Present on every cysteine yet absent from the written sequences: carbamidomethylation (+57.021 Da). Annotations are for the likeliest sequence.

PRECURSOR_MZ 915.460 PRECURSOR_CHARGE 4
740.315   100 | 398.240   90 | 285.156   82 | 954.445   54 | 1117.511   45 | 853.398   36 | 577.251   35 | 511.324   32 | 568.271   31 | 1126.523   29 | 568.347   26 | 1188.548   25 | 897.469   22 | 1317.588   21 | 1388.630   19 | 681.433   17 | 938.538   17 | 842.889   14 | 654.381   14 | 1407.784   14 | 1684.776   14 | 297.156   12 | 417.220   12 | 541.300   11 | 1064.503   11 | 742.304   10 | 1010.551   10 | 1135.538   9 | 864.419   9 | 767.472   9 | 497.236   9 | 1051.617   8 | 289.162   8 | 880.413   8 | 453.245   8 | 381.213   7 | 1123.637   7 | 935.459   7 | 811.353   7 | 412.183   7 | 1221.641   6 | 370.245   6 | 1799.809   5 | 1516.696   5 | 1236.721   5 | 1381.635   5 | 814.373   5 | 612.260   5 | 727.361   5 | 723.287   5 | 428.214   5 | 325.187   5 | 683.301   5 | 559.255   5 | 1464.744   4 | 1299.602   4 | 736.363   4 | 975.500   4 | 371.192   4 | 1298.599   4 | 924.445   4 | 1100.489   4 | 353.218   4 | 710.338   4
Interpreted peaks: 289.162 is y2, 417.220 is y3, 577.251 is y4, 740.315 is y5, 853.398 is y6, 954.445 is y7, 1117.511 is y8, 559.255 is y8^2, 1188.548 is y9, 1317.588 is y10, 1388.630 is y11, 1516.696 is y12, 1684.776 is y14, 842.889 is y14^2, 1799.809 is y15, 1126.523 is y19^2, 285.156 is b2, 398.240 is b3, 511.324 is b4, 568.347 is b5, 681.433 is b6, 938.538 is b8, 1051.617 is b9, 1407.784 is b12, 723.287 is y5-17, 1100.489 is y8-17, 381.213 is b3-17, 370.245 is a3, 297.156 is internal PAQ, 325.187 is internal PNI, 371.192 is internal IQE, 412.183 is internal QDPA, 428.214 is internal GIQE, 453.245 is internal PNIQ, 497.236 is internal PAQAE, 568.271 is internal PNIQD
Suggested sequence: [Carbamyl]-QILLGIQELLNEPNIQDPAQAEAYTIYCQNR (99%)
Modifications: carbamylation on the N-terminus
Calculated monoisotopic mass: 3657.8097 Da
Explained intensity: 80%
Organism: Homo sapiens
Order not fixed by the main ion series: Q1-I2, Q7-E8, L10-E12, P13-Q16, P18-A19, N30-R31

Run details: Sampled organism(s): Homo sapiens. Experimental condition: strain: U2OS; treatment: hydroxyurea; time: 24 h; extract: His10-SUMO-2 conjugate purification (denaturing). The peptides result from digestion with trypsin. Fragmentation: HCD.